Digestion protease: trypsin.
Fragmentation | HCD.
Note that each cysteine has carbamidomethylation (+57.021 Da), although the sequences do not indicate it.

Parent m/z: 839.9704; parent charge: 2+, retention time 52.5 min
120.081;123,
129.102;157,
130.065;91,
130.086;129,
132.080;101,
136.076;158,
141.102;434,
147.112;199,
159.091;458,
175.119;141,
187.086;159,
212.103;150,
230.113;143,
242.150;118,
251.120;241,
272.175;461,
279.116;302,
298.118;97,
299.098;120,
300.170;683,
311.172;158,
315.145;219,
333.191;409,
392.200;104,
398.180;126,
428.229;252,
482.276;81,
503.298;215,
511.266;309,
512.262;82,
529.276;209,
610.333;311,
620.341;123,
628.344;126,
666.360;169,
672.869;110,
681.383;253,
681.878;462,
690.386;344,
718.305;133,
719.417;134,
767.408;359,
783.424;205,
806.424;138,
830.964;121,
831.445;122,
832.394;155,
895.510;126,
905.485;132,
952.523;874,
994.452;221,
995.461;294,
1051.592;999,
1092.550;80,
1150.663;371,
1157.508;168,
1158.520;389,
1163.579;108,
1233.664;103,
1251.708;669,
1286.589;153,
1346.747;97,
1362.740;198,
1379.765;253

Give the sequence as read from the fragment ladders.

Precursor record: m/z 839.9704 | charge 2+ | neutral mass 1677.926 Da.

The y series is read from the C-terminus and starts from water plus a proton (19.018):
y1 147.112: +128.094 = K
y2 333.191: +186.079 = W
y4 503.298: +170.107 = a gap that fits A + V, or G + L/I (order open)
y5 666.360: +163.062 = Y
y6 767.408: +101.048 = T
y7 895.510: +128.102 = K
y8 952.523: +57.013 = G
y9 1051.592: +99.069 = V
y10 1150.663: +99.071 = V
y11 1251.708: +101.045 = T
y12 1379.765: +128.057 = Q
Subtract the last y ion from the whole peptide (MH+): 299.17 = a gap that fits L/I + W (order open)

Series: b; read from: N-terminus; start: a proton (1.007):
b2 300.170: +299.163 = a gap that fits L/I + W (order open)
b3 428.229: +128.059 = Q
b4 529.276: +101.047 = T
b5 628.344: +99.068 = V
b? 1233.664: +605.320 = a gap, left open
b? 1346.747: +113.083 = L/I
Gap from the last b ion to MH+ - H2O: 314.18 = a gap that fits K + W (order open)

b 1233.664 plus y 503.298 differs from the neutral mass plus two protons by 57.02 = G

From these steps alone: <gap 299.163>QTVVGKTYGLWK. Each L may be isoleucine.

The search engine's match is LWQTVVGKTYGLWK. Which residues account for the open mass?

LW accounts for the 299.163 gap (calc. 299.163).
Whole peptide: calculated 1677.924 Da, measured 1677.926.

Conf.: high
Ions assigned:
129.102: y1-H2O
130.086: y1-NH3
136.076: immonium Y
147.112: y1
159.091: immonium W
212.103: internal-QT-H2O
230.113: internal-QT
272.175: a2
300.170: b2
315.145: internal-WQ
333.191: y2
428.229: b3
503.298: y4
511.266: b4-H2O
529.276: b4
610.333: b5-H2O
628.344: b5
666.360: y5
681.383: y12-H2O^2
681.878: y12-NH3^2
690.386: y12^2
767.408: y6
783.424: y13^2
830.964: prec-H2O^2
895.510: y7
952.523: y8
1051.592: y9
1150.663: y10
1233.664: b11
1251.708: y11
1346.747: b12
1362.740: y12-NH3
1379.765: y12